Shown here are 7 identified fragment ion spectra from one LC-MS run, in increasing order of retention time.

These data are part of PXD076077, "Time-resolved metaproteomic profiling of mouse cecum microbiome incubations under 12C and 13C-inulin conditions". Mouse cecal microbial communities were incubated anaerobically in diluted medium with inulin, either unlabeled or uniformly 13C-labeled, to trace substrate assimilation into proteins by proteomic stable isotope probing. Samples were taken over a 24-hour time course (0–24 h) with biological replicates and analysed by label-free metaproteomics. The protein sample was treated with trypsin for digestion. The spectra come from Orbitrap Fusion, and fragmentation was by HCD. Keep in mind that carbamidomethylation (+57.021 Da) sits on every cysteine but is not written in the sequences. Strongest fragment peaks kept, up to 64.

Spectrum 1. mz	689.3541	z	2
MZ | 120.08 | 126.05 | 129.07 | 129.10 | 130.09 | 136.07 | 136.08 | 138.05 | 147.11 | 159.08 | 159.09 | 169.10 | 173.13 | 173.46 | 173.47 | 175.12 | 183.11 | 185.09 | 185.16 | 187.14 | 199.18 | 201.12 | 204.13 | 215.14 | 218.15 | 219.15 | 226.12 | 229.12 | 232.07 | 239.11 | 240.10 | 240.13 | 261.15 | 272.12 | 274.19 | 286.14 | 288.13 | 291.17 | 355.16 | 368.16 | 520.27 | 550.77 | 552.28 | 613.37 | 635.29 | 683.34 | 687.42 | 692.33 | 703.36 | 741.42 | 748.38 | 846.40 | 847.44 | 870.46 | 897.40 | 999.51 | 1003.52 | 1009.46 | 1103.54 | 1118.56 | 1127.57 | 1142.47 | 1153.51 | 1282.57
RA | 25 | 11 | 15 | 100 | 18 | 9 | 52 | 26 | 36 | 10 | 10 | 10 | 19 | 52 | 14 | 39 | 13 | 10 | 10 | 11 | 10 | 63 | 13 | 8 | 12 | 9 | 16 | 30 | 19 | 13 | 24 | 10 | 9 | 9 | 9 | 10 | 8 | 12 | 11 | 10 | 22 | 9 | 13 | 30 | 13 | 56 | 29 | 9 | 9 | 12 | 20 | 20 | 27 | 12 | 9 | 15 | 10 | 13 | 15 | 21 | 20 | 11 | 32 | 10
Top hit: MKDGVVIVNCSR, probability 85%
Observed mass: 1376.694 Da
Annotation:
175.12 y1
847.44 y7
1118.56 y10
748.38 y6
635.29 y5
1003.52 y9
550.77 y10-H2O++

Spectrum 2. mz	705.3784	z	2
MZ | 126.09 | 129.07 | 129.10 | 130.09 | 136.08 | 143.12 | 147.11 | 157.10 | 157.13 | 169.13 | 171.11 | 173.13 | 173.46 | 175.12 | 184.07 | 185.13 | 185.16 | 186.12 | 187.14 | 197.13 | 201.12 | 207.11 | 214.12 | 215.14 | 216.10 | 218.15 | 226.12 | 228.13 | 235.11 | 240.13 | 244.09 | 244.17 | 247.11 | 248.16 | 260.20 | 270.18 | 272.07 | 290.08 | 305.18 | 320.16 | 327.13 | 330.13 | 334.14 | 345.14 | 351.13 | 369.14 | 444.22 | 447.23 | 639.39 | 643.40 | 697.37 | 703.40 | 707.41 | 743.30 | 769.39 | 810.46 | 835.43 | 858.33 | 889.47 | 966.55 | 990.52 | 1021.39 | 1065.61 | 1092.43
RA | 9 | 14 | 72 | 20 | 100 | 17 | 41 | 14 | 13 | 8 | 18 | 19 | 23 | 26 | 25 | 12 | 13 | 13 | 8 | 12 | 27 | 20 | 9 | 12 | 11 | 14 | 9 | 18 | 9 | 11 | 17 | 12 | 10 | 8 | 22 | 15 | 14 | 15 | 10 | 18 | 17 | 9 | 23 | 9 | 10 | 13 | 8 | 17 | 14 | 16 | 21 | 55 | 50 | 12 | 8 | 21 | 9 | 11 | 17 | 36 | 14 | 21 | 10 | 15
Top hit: DQTVGVIGTGHIGR, probability 90%
Observed mass: 1408.742 Da
Annotation:
966.55 y10
175.12 y1
697.37 y7
810.46 y8
244.09 b2
327.13 b3-H2O
216.10 a2
1065.61 y11
345.14 b3

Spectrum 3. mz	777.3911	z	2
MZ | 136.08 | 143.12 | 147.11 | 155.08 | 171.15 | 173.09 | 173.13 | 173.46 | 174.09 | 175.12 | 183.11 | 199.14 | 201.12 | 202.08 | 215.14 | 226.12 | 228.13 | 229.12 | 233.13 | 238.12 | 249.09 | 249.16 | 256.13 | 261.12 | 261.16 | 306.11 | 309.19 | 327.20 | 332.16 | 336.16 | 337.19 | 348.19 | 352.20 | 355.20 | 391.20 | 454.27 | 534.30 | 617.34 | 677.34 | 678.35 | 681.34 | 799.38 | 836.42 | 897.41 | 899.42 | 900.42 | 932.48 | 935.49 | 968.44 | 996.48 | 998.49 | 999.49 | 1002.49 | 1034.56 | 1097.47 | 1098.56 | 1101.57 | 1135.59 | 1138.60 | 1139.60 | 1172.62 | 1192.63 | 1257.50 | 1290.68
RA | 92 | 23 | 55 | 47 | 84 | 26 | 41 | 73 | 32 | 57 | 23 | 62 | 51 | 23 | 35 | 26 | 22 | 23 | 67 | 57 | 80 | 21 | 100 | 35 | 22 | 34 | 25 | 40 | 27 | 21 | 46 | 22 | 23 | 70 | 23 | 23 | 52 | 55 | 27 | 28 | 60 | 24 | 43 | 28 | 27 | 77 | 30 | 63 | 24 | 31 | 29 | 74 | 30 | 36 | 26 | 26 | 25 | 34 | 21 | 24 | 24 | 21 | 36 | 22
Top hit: M[+15.9949]TGLSELSTDDLKK, probability 90%
Observed mass: 1552.768 Da
Annotation:
249.09 b2
355.20 b4-CH4SO
147.11 y1
306.11 b3
1135.59 y10

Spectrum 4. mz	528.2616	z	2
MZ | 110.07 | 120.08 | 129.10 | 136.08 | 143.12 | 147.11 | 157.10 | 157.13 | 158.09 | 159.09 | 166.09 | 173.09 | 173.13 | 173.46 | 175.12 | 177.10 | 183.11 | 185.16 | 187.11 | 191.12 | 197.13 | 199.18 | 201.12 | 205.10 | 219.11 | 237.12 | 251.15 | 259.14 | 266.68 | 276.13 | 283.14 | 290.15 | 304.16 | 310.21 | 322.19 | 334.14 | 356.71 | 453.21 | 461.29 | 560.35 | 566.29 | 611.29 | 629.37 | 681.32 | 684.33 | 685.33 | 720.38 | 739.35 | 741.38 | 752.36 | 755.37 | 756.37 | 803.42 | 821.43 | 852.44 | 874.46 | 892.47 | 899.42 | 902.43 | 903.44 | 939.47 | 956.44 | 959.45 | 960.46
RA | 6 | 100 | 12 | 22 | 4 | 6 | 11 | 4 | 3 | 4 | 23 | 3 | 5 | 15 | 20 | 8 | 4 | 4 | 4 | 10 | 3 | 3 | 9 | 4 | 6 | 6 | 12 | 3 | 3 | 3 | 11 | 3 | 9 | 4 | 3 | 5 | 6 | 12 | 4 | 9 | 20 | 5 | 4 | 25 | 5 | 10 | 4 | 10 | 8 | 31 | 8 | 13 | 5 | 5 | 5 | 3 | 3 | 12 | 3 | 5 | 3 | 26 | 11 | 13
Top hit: VGFADLYDR, probability 99%
Observed mass: 1054.509 Da
Annotation:
120.08 imm F
752.36 y6
956.44 y8
681.32 y5
136.08 imm Y
175.12 y1
566.29 y4
899.42 y7
129.10 a2
453.21 y3
157.10 b2
191.12 int(FA-CO)
304.16 b3
177.10 int(GF-CO)
219.11 int(FA)
334.14 int(FAD)
205.10 int(GF)
276.13 int(GFA)
158.09 y1-NH3
290.15 y2

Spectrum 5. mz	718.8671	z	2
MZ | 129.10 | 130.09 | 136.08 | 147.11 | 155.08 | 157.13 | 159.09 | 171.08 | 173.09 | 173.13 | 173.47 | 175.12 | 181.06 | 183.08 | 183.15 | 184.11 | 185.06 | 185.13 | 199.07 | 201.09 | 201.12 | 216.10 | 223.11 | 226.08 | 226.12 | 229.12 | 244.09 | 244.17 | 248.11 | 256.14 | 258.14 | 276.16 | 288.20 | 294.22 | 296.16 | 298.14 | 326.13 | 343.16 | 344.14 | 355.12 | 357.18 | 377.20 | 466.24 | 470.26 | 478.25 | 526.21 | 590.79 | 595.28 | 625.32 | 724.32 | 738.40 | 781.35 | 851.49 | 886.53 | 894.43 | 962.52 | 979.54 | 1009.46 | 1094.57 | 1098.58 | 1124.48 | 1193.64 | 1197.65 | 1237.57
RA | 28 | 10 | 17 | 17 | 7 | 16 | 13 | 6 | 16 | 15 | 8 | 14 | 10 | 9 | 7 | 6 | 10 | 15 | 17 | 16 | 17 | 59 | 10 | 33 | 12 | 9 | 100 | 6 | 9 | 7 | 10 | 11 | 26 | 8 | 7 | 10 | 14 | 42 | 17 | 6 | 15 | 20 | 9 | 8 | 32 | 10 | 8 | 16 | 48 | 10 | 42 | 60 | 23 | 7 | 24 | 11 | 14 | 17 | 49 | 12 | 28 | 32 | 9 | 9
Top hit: NEVDQLIFTTEK, probability 99%
Observed mass: 1435.720 Da
Annotation:
244.09 b2
216.10 a2
1094.57 y9
625.32 y5
343.16 b3
738.40 y6
226.08 b2-H2O
1193.64 y10
478.25 y4
129.10 y1-H2O
851.49 y7
377.20 y3
201.12 int(EV-CO)
344.14 int(EVD)
147.11 y1
357.18 int(DQL)
979.54 y8
326.13 b3-NH3
962.52 y8-NH3
276.16 y2
258.14 y2-H2O
130.09 y1-NH3
229.12 int(EV)
470.26 int(DQLI)
Likely interfering peptide: EALDDLGEEFSGR/2 at m/z 719.33, with y1 175.12, b2 201.09, y4 466.24, y5 595.28, y6 724.32, y7 781.35, y8 894.43, y9 1009.46, y10 1124.48, y11 1237.57

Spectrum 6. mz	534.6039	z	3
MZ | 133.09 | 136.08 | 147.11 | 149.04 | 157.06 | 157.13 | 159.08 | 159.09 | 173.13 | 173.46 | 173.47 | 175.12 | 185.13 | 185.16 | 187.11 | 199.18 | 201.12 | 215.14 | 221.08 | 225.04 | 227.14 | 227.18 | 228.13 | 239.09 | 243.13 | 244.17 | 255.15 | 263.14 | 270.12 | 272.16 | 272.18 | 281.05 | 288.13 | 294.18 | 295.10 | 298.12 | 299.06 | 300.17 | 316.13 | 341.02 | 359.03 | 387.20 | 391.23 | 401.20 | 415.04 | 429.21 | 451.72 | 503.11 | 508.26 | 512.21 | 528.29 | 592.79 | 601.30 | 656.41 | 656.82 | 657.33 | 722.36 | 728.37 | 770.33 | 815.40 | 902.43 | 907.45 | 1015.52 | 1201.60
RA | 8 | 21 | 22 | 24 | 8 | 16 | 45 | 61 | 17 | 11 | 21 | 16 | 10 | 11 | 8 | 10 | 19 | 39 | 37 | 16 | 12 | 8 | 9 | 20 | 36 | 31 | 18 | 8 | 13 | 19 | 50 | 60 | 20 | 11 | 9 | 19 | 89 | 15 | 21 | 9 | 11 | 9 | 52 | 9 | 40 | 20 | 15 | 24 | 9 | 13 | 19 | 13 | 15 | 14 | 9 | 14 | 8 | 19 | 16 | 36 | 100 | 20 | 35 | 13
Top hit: SALEWLSSAEHPFK, probability 99%
Observed mass: 1600.790 Da
Annotation:
902.43 y8
159.09 imm W
391.23 y3
159.08 b2
815.40 y7
1015.52 y9
244.17 a3
147.11 y1
429.21 int(LEW)
728.37 y6
272.16 b3
528.29 y4
451.72 y8++
601.30 y10++
657.33 y5
592.79 y10-NH3++
1201.60 y10
294.18 y2
508.26 y9++
656.82 y11-H2O++
387.20 int(WLS)
401.20 b4
722.36 y12++

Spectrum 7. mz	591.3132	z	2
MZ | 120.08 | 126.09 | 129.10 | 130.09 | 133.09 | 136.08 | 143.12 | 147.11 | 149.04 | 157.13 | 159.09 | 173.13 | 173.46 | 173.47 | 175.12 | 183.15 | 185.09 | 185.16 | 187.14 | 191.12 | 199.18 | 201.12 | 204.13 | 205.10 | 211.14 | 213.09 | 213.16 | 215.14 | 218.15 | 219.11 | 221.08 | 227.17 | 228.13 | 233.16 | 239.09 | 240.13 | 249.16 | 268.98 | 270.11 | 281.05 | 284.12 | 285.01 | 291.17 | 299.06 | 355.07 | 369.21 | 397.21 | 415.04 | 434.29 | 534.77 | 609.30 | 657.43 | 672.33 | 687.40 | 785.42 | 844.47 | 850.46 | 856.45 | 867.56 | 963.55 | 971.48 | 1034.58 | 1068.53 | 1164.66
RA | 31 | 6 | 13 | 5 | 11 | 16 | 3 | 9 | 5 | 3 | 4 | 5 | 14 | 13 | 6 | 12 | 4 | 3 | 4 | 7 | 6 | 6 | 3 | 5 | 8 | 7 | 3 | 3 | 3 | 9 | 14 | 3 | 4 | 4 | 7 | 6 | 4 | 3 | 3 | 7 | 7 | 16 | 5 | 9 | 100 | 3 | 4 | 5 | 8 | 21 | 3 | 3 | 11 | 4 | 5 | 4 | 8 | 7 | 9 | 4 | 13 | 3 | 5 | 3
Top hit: LPDALSFFSGK, probability 99%
Observed mass: 1180.612 Da
Annotation:
120.08 imm F
534.77 y10++
971.48 y9
129.10 y1-H2O
183.15 a2
672.33 y6
147.11 y1
211.14 b2
284.12 int(PDA)
856.45 y8
1068.53 y10
130.09 y1-NH3
291.17 y3
785.42 y7
397.21 b4
204.13 y2
369.21 a4